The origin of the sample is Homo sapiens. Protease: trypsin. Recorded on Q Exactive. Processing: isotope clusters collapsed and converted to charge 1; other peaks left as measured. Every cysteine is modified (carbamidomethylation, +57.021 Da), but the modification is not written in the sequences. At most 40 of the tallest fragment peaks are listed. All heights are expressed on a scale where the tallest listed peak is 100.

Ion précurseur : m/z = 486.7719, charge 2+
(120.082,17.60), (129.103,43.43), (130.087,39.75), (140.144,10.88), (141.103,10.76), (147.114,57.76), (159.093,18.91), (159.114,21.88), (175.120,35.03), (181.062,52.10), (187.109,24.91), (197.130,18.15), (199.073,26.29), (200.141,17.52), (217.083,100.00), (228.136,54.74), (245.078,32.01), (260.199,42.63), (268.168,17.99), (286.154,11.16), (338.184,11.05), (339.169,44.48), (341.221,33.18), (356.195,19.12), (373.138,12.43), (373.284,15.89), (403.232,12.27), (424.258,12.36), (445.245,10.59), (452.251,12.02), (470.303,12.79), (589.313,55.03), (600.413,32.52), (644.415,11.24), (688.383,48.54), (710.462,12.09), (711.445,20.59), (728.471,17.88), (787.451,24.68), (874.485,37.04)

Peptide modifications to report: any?
No, none to report.

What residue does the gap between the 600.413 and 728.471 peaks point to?
Observed difference: 128.058. Matching residue: glutamine (Q). Residue mass: 128.059.

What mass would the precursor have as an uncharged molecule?
Multiplying (m/z − 1.00728) by 2 gives a neutral mass of 971.529 Da.

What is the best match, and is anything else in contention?
DEQINLLK (firm, 99%)

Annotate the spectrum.
129.103 [y1-H2O], 130.087 [y1-NH3], 147.114 [y1], 217.083 [a2], 245.078 [b2], 260.199 [y2], 341.221 [internal-INL], 356.195 [internal-QIN], 373.138 [b3], 373.284 [y3], 470.303 [y4-NH3], 600.413 [y5], 711.445 [y6-NH3], 728.471 [y6]

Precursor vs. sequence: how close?
The computed m/z is 486.7717; the error is therefore +0.5 ppm.